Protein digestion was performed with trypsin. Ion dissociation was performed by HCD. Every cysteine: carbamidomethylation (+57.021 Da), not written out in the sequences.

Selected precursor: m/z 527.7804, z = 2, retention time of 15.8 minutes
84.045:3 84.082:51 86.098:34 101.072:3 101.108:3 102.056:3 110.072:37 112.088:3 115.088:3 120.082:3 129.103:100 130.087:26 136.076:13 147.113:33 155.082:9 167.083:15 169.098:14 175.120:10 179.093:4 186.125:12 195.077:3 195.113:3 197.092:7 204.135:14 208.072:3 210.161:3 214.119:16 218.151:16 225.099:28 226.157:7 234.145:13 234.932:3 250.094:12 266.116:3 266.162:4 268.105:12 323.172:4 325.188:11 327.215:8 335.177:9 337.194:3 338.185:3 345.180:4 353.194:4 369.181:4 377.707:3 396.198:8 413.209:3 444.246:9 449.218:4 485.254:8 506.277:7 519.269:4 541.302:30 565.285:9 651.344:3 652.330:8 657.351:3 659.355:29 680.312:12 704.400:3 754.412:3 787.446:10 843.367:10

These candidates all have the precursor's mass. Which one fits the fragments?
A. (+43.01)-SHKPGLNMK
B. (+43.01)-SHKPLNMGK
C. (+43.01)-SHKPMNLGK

Answer: B, (+43.01)-SHKPLNMGK. Totals of matched b and y ions: 5 for A, 8 for B and 6 for C.

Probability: 90%
What each peak is:
Imm-K-NH3	84.082
Imm-L/I	86.098
Imm-K	101.108
Imm-H	110.072
y1-H2O	129.103
y1-NH3	130.087
y1	147.113
y2-H2O	186.125
y2	204.135
b2-H2O	250.094
b2	268.105
internal PLN	325.188
y3	335.177
b3	396.198
y4	449.218
precursor-NH3^2+	519.269
y6	659.355
y7	787.446